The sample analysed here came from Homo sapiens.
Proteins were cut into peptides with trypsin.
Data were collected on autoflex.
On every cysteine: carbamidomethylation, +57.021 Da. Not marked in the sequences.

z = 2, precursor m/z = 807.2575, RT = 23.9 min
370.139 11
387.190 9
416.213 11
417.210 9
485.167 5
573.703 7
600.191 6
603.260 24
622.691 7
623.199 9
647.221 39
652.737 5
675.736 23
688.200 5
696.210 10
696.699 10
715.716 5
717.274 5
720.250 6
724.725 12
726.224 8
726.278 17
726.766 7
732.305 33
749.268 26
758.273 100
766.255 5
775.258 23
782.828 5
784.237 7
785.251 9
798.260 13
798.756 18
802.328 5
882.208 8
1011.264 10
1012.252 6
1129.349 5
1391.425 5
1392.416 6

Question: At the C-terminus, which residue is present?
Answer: F = phenylalanine.

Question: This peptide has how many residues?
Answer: The peptide has 13 residues.

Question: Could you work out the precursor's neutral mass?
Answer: 1612.500 Da, i.e. (m/z − 1.00728) × 2.

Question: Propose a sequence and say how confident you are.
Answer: KEESEES(+79.97)DDDM(+15.99)GF
Match probability: 0.99

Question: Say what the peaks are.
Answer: 758.273 parent-H3PO4++, 647.221 b11-H3PO4++, 732.305 b6+, 603.260 b5+, 675.736 b12-H3PO4++, 775.258 parent-CH4SO++, 798.756 parent-NH3++, 798.260 parent-H2O++, 724.725 b12++, 370.139 y3+, 1011.264 y8+, 696.210 b11++, 387.190 b3+, 882.208 y7+, 622.691 b10++, 573.703 b10-H3PO4++, 784.237 y7-H3PO4+, 600.191 y5+, 1392.416 b11+ isotope, 1391.425 b11+, 485.167 y4+, 1129.349 b9+, 715.716 b12-H2O++

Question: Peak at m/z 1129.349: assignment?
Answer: m/z 1129.349 is due to b9+, that is, the first 9 residues (KEESEESDD), charge 1+.

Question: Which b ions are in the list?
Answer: b3, b5, b6, b9, b10, b11 and b12.

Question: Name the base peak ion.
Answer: Assignment for m/z 758.273: parent-H3PO4++, i.e. the whole peptide after loss of phosphoric acid.